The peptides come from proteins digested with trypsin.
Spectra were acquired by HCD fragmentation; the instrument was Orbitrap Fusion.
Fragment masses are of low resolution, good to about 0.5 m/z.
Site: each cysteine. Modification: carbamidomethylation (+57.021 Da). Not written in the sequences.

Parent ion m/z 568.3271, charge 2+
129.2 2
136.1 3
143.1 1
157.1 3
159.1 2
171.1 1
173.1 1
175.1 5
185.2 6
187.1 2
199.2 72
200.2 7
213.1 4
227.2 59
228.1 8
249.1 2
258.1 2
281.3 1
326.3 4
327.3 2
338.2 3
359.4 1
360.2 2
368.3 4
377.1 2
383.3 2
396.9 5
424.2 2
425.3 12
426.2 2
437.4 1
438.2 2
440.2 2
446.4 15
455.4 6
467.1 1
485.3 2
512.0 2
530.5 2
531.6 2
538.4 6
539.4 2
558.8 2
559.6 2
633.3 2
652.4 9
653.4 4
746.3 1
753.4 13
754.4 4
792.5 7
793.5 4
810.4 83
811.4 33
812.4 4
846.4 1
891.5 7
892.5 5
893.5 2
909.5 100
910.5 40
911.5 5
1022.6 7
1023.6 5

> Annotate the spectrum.
y1: 175.1
y2: 338.2
y3: 425.3
y4: 538.4
y5: 652.4
y6: 753.4
y7: 810.4
y8: 909.5
y8 2+: 455.4
y9: 1022.6
b2: 227.2
b3: 326.3
y1-H2O: 157.1
y7-H2O: 792.5
y8-H2O: 891.5
y8-H2O 2+: 446.4
a2: 199.2
precursor-H2O 2+: 559.6
immonium Y: 136.1
y3 isotope: 426.2
y4 isotope: 539.4
y5 isotope: 653.4
y6 isotope: 754.4
y7 isotope: 811.4
y8 isotope: 910.5
y9 isotope: 1023.6

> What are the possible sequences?
LLVGTNLSYR
Conf.: 0.99

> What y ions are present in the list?
y1, y2, y3, y4, y5, y6, y7, y8 and y9.

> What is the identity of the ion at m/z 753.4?
m/z 753.4, ion y6, the last 6 residues (TNLSYR), charge 1+.